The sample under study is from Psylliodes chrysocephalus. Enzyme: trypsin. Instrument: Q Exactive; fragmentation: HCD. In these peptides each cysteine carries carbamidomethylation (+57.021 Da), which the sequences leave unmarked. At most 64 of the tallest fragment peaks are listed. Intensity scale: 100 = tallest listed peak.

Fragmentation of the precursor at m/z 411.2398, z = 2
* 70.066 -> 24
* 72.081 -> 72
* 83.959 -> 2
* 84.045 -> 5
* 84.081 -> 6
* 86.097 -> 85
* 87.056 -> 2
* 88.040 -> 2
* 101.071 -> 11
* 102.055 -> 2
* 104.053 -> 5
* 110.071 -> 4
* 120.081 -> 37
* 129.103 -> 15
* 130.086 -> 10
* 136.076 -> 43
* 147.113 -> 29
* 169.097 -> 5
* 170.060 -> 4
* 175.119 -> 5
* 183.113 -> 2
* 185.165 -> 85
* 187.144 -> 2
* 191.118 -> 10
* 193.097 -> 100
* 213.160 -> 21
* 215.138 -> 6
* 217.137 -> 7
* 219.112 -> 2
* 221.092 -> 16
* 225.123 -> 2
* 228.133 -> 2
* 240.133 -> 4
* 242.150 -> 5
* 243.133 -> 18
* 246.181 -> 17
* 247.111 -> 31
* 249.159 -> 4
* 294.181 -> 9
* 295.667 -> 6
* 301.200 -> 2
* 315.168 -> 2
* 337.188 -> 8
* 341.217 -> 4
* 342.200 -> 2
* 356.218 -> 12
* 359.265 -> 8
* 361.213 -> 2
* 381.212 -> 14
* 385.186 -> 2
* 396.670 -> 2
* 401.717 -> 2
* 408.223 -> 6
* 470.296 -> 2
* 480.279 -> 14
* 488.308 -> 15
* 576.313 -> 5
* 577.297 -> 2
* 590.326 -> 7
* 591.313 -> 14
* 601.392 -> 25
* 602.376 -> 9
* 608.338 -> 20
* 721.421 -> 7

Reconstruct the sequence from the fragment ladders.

The precursor has m/z 411.2398 and charge 2+, which gives a neutral mass of 820.465 Da.

y ladder, starting at 19.018 for water plus a proton, read from the C-terminus:
y1 147.113: +128.095 = K
y2 246.181: +99.068 = V
y3 359.265: +113.084 = L/I
y4 488.308: +129.043 = E
y5 601.392: +113.084 = L/I
Difference between MH+ and the last y ion: 220.08 = perhaps G + Y (order unknown)

Together the steps give <220.08>LELVK, with each open stretch written as its mass. Mass does not tell L from I, so L stands for either.

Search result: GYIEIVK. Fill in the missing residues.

220.08: GY, 220.085 by calculation
Total: 820.469 Da calculated, 820.465 Da from the precursor.

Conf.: 90%
Marked peaks: 193.10 = a2, 86.10 = immonium L/I, 185.17 = internal IV-CO, 72.08 = immonium V, 136.08 = immonium Y, 147.11 = y1, 601.39 = y5, 213.16 = internal IV, 243.13 = internal IE, 246.18 = y2, 221.09 = b2, 129.10 = y1-H2O, 488.31 = y4, 356.22 = internal IEI, 130.09 = y1-NH3, 359.27 = y3, 84.08 = immonium K-NH3, 215.14 = internal IE-CO, 84.05 = immonium E-H2O, 470.30 = y4-H2O, 301.20 = y5(2+), 225.12 = internal IE-H2O, 102.06 = immonium E, 342.20 = internal EIV